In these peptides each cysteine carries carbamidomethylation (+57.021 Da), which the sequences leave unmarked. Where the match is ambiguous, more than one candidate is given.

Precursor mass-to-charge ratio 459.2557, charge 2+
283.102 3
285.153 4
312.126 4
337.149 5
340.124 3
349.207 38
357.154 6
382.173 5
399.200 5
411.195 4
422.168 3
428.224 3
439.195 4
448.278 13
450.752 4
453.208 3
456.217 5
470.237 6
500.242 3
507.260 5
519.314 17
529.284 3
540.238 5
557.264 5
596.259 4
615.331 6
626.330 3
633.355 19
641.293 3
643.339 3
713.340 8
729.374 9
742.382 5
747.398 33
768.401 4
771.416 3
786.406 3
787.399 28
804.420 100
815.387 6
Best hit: LGNNAVTTK
Certainty: confident, 99%
Formula: C38H68N12O14; Calculated mass: 916.4978 Da; Mass error: -1.0 ppm; Matched intensity: 71%; Bond coverage: 6 of 8; From protein: RagB/SusD domain protein (Fjoh_0404, A5FMX2); Residues: 474-482; Protein's organism: Flavobacterium johnsoniae; Measured neutral mass: 916.497 Da; Order not fixed by the main ion series: T7-K9
Interpreted peaks:
m/z 804.420: y8
m/z 349.207: y3
m/z 747.398: y7
m/z 787.399: y8-NH3
m/z 633.355: y6
m/z 519.314: y5
m/z 448.278: y4
m/z 357.154: int(GNNA)
m/z 470.237: b5
m/z 399.200: b4
m/z 382.173: b4-NH3
m/z 285.153: b3
m/z 786.406: y8-H2O
m/z 453.208: b5-NH3

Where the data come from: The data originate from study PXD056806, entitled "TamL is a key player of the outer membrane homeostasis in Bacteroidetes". Organism of origin: Flavobacterium johnsoniae. Experimental condition: medium: CYE medium. Protease: trypsin. For these measurements the instrument was timsTOF Pro.